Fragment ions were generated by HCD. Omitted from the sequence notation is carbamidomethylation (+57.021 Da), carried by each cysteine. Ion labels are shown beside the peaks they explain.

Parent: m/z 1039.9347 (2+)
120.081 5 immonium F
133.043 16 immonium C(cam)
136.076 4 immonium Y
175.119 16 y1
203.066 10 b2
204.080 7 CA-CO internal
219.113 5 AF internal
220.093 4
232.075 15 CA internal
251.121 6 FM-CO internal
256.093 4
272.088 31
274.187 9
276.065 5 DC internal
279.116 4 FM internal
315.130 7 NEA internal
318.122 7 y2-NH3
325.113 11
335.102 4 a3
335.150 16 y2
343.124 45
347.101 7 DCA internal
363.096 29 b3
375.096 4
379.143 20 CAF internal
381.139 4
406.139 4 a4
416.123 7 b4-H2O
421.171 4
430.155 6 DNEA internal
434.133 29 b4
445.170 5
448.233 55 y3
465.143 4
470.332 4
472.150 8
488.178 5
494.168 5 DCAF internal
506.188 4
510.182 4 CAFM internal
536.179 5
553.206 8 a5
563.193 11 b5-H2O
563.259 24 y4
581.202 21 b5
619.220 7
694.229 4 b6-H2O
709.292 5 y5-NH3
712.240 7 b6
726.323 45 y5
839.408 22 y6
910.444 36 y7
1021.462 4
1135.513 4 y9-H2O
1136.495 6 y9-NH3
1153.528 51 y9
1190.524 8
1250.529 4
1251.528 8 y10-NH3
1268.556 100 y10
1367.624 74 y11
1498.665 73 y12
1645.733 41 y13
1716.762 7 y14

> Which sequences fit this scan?
SDCAFMVDNEAIYDICR
Estimated confidence: confident, 99%
Other possibilities: none in contention

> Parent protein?
Tubulin alpha-1A chain (TUBA1A, Q71U36), residues 198 to 214; number of other genes with the same peptide: 7.

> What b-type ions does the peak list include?
b2, b3, b4, b5 and b6.